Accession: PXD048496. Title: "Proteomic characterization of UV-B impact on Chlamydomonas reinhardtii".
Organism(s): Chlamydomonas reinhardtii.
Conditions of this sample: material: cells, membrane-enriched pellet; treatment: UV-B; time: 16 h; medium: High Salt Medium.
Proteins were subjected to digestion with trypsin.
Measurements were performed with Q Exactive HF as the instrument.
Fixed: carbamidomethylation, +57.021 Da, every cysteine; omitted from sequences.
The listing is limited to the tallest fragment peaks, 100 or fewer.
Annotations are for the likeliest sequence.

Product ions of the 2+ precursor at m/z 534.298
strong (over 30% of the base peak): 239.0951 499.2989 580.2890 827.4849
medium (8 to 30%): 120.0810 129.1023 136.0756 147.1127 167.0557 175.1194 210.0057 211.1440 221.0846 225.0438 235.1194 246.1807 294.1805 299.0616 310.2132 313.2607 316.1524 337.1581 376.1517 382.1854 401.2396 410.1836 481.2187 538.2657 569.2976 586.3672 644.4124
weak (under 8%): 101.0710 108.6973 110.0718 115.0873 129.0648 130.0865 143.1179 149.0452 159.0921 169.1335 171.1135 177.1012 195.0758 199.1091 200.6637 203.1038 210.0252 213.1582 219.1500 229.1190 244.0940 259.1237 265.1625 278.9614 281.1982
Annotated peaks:
y1: 147.11
y2: 246.18
b3: 410.18
b4: 481.22
b5: 580.29
y1-18: 129.10
y1-17: 130.09
a3: 382.19
imm(H): 110.07
imm(F): 120.08
Candidate: (fo)-FPHAVLEVK
Conf.: highly likely
Elemental formula: C51H78N12O13; Explained intensity: 25%; Bonds covered: 5 of 8; Species: Chlamydomonas reinhardtii; Order not fixed by the main ion series: F1-H3, L6-E7